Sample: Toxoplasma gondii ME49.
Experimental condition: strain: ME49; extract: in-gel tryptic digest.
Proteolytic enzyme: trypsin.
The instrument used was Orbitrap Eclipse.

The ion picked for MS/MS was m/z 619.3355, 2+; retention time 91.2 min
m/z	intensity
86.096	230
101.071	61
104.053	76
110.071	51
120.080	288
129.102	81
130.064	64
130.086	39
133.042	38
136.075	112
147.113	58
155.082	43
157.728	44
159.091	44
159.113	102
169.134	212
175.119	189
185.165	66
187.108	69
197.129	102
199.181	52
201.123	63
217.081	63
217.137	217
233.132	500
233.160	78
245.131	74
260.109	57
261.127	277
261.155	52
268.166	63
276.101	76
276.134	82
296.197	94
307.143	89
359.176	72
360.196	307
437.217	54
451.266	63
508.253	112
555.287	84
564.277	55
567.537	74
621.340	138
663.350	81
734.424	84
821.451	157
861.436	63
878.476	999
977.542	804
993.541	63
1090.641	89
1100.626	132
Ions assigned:
175.119	y1
437.217	y3
508.253	y4
621.340	y5
734.424	y6
821.451	y7
878.476	y8
977.542	y9
1090.641	y10
261.127	b2
360.196	b3
861.436	y8-NH3
197.129	b2-CH4SO
296.197	b3-CH4SO
233.132	a2
201.123	int(SL)
86.096	imm. L/I
104.053	imm. M
120.080	imm. F
Best hit: M(ox)LVGSLLAFDR
Estimated probability: 0.99
Mods: oxidation on M1
Bonds covered: 9 of 10
Protein: Sm protein B (TGME49_300280, A0A125YHJ7)
Organism: Toxoplasma gondii
Measured neutral mass: 1236.656 Da